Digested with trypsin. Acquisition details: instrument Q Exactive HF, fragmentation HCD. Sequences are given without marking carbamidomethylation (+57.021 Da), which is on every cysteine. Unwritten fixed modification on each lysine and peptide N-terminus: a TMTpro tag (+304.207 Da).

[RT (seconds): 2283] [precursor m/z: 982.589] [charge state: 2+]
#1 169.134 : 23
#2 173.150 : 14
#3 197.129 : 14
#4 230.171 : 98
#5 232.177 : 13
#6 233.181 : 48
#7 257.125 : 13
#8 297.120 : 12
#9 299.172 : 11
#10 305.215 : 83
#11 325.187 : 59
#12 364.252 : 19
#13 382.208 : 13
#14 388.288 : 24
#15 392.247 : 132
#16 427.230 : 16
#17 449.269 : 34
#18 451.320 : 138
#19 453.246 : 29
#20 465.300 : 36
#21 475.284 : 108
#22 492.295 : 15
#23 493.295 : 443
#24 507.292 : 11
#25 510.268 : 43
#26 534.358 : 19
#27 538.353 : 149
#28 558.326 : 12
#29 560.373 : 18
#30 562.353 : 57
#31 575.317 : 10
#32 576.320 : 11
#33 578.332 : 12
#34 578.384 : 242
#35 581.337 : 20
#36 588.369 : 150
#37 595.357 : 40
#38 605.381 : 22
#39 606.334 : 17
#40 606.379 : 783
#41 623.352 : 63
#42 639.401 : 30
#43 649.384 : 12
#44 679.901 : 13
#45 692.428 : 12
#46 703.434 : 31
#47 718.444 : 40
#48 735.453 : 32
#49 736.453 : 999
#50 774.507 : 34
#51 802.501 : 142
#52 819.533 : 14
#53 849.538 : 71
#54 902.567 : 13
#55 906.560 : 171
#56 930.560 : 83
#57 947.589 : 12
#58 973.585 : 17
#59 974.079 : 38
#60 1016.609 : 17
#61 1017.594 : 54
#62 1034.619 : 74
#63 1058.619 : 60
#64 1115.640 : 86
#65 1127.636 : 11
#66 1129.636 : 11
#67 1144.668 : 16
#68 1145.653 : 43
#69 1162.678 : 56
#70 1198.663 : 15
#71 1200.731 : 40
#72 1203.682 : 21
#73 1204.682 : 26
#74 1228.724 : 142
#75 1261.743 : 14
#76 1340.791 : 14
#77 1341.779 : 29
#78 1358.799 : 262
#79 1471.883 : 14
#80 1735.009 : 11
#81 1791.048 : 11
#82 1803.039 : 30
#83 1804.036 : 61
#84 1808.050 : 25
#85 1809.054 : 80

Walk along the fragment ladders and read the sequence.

The precursor ion (m/z 982.589, charge 2+) has a neutral mass of 1963.163 Da.

y ions in order from the C-terminus, measured from water plus a proton (19.018):
y1 451.320: +432.302 = K(+304.21)
y2 538.353: +87.033 = S
y3 639.401: +101.048 = T
y4 736.453: +97.052 = P
y5 849.538: +113.085 = L/I
y6 906.560: +57.022 = G
y7 1034.619: +128.059 = Q
y8 1162.678: +128.059 = Q
y9 1261.743: +99.065 = V
y10 1358.799: +97.056 = P
y11 1471.883: +113.084 = L/I
From the end of the y ladder to the whole peptide (MH+): 492.29 = possibly G + M, or S + T, after taking off the terminal +304.21 (order not shown)

b series, reading in from the N-terminus, initial value a proton (1.007):
b1 392.247: +391.240 = S with the terminal +304.21
b2 493.295: +101.048 = T
b3 606.379: +113.084 = L/I
b4 703.434: +97.055 = P
b5 802.501: +99.067 = V
b6 930.560: +128.059 = Q
b7 1058.619: +128.059 = Q
b8 1115.640: +57.021 = G
b9 1228.724: +113.084 = L/I

STIPVQQGLPTSK is the matched peptide, and its calculated mass is 1963.160 Da. The ladders do not distinguish L from I.

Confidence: 0.99
Identified fragments: 451.320 y1 | 538.353 y2 | 639.401 y3 | 736.453 y4 | 849.538 y5 | 906.560 y6 | 1034.619 y7 | 1162.678 y8 | 1261.743 y9 | 1358.799 y10 | 679.901 y10++ | 1471.883 y11 | 392.247 b1 | 493.295 b2 | 606.379 b3 | 703.434 b4 | 802.501 b5 | 930.560 b6 | 1058.619 b7 | 1115.640 b8 | 1228.724 b9 | 718.444 y4-H2O | 1016.609 y7-H2O | 1017.594 y7-NH3 | 1144.668 y8-H2O | 1145.653 y8-NH3 | 1340.791 y10-H2O | 1341.779 y10-NH3 | 475.284 b2-H2O | 588.369 b3-H2O | 364.252 a1 | 465.300 a2 | 578.384 a3 | 774.507 a5 | 902.567 a6 | 1200.731 a9 | 973.585 parent-H2O++ | 974.079 parent-NH3++ | 169.134 internal PV-CO | 197.129 internal PV | 257.125 internal QQ | 299.172 internal QGL | 325.187 internal PVQ | 427.230 internal QQGL | 453.246 internal PVQQ | 510.268 internal PVQQG | 623.352 internal PVQQGL | 305.215 whole tag